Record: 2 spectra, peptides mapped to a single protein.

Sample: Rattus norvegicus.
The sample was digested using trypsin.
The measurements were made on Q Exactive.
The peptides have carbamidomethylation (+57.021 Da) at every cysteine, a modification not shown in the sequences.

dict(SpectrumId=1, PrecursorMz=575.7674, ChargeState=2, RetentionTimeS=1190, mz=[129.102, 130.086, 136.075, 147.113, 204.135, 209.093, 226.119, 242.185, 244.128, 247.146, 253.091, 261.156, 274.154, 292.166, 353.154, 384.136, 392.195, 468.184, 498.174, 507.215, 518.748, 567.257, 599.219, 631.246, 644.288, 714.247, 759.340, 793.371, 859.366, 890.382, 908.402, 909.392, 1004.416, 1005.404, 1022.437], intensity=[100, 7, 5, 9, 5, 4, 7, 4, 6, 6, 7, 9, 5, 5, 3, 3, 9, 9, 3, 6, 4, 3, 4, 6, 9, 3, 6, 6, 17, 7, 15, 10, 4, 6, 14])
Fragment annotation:
129.102	y1-18
130.086	y1-17
136.075	imm Y
147.113	y1
244.128	y2-17
261.156	y2
274.154	b2-18
292.166	b2
353.154	int SQH
384.136	int HDM
392.195	y3
468.184	int SQHD
498.174	int HDMN
507.215	y4
567.257	prec-17(2+)
644.288	y5
759.340	b6
859.366	y7
890.382	b7
1004.416	b8
1005.404	y8-17
1022.437	y8
Peptide matches:
- KYSQHDMNK (secure)

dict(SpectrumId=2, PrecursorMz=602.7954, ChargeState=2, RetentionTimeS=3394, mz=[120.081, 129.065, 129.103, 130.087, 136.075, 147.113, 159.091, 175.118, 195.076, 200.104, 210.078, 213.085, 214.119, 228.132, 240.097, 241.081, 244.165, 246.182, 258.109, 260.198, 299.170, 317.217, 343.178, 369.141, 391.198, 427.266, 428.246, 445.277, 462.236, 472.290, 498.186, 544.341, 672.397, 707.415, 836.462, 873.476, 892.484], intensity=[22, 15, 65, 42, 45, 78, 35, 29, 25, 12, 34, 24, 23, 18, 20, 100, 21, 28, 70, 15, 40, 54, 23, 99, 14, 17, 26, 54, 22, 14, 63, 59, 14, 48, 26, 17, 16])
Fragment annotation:
129.103	y1-18
130.087	y1-17
136.075	imm Y
147.113	y1
200.104	int QA
213.085	a2
240.097	int EQ-18
241.081	b2
246.182	y2
258.109	int EQ
299.170	int VQA
317.217	y3
369.141	b3
391.198	int YVQ
427.266	y4-18
428.246	y4-17
445.277	y4
462.236	int YVQA
498.186	b4
544.341	y5
707.415	y6
836.462	y7
Peptide matches:
- (pyro)-QEQEYVQAVK (secure)

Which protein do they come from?
Annexin A1 (Anxa1, P07150).

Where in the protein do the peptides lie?
QEQEYVQAVK (17-26), KYSQHDMNK (242-250).

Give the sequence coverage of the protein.
Covered: 19 of 346 residues = 5%.